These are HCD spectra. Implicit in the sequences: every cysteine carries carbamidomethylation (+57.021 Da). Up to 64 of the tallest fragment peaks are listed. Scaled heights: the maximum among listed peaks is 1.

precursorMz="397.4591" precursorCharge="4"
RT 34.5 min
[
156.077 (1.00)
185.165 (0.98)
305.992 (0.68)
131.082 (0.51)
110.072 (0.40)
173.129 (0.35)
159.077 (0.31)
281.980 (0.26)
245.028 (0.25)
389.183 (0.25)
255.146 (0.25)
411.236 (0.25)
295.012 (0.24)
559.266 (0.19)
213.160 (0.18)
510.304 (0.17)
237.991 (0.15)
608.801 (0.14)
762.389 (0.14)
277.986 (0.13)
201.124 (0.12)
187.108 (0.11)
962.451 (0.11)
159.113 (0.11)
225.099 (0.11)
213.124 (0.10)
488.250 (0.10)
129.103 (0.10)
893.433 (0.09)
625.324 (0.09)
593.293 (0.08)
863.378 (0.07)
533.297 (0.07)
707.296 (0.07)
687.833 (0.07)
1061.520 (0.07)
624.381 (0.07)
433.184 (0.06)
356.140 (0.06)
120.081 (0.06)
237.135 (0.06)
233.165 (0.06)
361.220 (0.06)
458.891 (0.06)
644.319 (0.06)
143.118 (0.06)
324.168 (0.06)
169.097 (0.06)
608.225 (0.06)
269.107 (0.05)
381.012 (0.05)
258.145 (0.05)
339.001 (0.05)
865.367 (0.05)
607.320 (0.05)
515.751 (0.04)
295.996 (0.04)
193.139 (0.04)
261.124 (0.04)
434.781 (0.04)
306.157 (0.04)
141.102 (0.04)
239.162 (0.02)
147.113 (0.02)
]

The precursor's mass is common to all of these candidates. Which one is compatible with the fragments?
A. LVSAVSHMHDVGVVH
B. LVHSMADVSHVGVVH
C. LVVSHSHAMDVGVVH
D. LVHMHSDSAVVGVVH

Option A. Number of matched b and y ions: 14 for A, 7 for B, 8 for C and 7 for D.

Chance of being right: 99%
Peak identities: 110.07 is imm. H | 131.08 is int(SA-CO) | 156.08 is y1 | 159.08 is int(SA) | 159.11 is int(VS-CO) | 169.10 is int(VS-H2O) | 185.17 is a2 | 187.11 is int(VS) | 213.16 is b2 | 225.10 is int(SH) | 237.14 is y2-H2O | 255.15 is y2 | 258.15 is int(VSA) | 269.11 is int(HM) | 306.16 is int(VSH-H2O) | 324.17 is int(VSH) | 356.14 is int(SHM) | 411.24 is y4 | 458.89 is y13(3+) | 510.30 is y5 | 515.75 is y9(2+) | 559.27 is y10(2+) | 607.32 is y6-H2O | 608.80 is y11(2+) | 625.32 is y6 | 644.32 is y12(2+) | 687.83 is y13(2+) | 762.39 is y7 | 893.43 is y8